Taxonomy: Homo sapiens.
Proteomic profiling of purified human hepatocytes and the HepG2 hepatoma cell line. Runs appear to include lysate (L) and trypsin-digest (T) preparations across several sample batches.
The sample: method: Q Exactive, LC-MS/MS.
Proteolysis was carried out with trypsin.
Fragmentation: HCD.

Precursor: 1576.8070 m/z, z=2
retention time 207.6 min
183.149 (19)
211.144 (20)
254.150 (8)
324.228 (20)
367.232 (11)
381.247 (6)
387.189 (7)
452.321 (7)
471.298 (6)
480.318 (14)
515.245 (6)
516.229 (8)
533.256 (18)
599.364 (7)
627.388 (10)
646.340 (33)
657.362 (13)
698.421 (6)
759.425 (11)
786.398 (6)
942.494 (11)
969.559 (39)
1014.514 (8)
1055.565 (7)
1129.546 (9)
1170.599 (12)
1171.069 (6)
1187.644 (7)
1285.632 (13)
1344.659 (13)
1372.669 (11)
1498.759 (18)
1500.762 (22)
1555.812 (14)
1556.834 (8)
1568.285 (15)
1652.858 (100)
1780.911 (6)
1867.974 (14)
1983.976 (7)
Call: GVPIIFADELDDSKPPPSSSMPLILQEEK
Posterior probability: 99%
Modified residues: none; Molecular formula: C141H226N32O47S; Monoisotopic mass: 3151.5999 Da; Error: -0.1 ppm
Ion assignments: 533.256 (y4); 646.340 (y5); 759.425 (y6); 969.559 (y8); 1187.644 (y10); 1555.812 (y14); 1652.858 (y15); 1867.974 (y17); 1498.759 (y27++); 254.150 (b3); 367.232 (b4); 480.318 (b5); 627.388 (b6); 698.421 (b7); 942.494 (b9); 1055.565 (b10); 1170.599 (b11); 1285.632 (b12); 1372.669 (b13); 1500.762 (b14); 387.189 (y3-H2O); 515.245 (y4-H2O); 516.229 (y4-NH3); 1344.659 (y12-NH3); 452.321 (a5); 1568.285 (precursor-NH3++); 183.149 (internal PI-CO); 211.144 (internal PI); 324.228 (internal PII); 471.298 (internal PIIF); 657.362 (internal PIIFAD)